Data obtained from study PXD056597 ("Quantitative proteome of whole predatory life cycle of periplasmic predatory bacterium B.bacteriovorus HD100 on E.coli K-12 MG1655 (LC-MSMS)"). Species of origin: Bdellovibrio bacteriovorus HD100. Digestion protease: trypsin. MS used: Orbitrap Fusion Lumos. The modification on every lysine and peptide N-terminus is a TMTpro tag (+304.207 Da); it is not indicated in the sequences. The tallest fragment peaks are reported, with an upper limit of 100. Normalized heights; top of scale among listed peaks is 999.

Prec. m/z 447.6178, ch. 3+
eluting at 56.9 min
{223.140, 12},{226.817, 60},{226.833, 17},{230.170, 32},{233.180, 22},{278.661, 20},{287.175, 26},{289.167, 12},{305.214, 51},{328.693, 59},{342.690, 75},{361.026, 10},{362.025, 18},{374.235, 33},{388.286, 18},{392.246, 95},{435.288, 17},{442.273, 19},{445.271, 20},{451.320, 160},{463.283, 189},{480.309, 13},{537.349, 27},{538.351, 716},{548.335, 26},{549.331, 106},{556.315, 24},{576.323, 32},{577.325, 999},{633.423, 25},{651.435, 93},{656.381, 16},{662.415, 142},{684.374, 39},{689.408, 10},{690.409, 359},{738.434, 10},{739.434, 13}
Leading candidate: SANLLSK (confident, 99%)
Theoretical neutral mass: 1339.8320 Da
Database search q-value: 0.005
Fragment ions: 577.325 is b3 | 538.351 is y2 | 690.409 is b4 | 463.283 is b2 | 451.320 is y1 | 662.415 is a4 | 549.331 is a3 | 392.246 is b1 | 651.435 is y3 | 305.214 is intact tag | 633.423 is y3-H2O | 445.271 is b2-H2O | 435.288 is a2